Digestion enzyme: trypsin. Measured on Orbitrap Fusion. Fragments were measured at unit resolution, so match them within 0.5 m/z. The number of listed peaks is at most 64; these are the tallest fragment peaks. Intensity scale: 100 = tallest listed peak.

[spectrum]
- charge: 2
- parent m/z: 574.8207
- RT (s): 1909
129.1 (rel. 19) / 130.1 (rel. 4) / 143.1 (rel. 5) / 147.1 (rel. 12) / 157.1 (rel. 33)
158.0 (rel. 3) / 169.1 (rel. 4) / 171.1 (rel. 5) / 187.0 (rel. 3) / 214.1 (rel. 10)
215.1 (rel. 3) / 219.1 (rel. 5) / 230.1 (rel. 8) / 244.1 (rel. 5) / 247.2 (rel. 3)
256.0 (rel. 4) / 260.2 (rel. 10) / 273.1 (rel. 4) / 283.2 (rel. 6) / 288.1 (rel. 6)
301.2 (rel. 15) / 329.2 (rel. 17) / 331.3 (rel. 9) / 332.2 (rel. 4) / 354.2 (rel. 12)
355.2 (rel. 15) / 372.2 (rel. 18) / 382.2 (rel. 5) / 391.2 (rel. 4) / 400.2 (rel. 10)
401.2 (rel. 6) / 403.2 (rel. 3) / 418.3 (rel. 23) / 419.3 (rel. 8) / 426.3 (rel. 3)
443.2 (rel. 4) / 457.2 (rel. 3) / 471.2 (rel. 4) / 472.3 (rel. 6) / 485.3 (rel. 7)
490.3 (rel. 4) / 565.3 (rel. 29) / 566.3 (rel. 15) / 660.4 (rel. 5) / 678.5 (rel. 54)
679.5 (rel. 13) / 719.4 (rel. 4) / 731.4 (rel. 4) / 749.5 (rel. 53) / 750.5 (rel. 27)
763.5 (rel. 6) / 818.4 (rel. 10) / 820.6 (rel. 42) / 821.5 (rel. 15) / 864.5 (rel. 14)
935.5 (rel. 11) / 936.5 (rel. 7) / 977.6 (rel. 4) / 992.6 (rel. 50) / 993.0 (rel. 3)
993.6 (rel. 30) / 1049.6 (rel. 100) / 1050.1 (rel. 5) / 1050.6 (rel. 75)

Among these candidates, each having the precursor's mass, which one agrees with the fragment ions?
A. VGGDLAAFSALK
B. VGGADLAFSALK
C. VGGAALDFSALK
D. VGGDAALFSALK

Candidate D. The counts of b and y ions that match are 15 for A, 15 for B, 13 for C and 18 for D.

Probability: 0.99
What each peak is:
1049.6,y11
678.5,y6
749.5,y7
992.6,y10
820.6,y8
157.1,b2
565.3,y5
750.5,y7 M+1
418.3,y4
129.1,a2 or y1-18
372.2,a5
329.2,b4
821.5,y8 M+1
301.2,a4
679.5,y6 M+1
147.1,y1
935.5,y9
214.1,b3
260.2,y2
400.2,b5
818.4,b9
331.3,y3
419.3,y4 M+1
936.5,y9 M+1
382.2,b5-18
660.4,y6-18
731.4,b8
471.2,b6
443.2,a6